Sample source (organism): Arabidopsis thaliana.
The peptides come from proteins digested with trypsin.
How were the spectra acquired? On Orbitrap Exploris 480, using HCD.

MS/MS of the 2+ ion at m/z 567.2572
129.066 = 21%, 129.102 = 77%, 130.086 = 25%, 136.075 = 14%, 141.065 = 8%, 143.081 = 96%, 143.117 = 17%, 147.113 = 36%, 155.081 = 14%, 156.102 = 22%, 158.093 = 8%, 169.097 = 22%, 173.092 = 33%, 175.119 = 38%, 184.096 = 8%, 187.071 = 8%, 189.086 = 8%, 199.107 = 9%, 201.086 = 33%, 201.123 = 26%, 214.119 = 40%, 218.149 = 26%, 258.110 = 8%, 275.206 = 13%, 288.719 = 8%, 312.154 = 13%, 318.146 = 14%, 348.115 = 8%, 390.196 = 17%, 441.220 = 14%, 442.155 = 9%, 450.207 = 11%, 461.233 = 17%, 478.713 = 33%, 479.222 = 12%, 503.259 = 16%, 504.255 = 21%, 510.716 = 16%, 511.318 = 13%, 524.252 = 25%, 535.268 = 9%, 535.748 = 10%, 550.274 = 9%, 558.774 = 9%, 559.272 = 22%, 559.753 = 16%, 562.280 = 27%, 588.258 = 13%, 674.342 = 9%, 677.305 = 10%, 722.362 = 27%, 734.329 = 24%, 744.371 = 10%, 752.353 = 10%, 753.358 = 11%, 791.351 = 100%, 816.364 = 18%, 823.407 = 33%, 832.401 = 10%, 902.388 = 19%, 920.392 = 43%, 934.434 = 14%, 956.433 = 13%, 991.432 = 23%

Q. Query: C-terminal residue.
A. Lysine, K.

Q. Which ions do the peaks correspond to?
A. 791.351 is y9, 143.081 is b2, 129.102 is y1-H2O, 920.392 is y10, 214.119 is b3, 147.113 is y1, 562.280 is y6, 201.123 is y2-NH3, 218.149 is y2, 130.086 is y1-NH3, 734.329 is y8, 991.432 is y11, 902.388 is y10-H2O, 390.196 is y4, 461.233 is y5, 677.305 is y7

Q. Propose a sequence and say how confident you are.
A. AAAEGGDTAGDAK 99%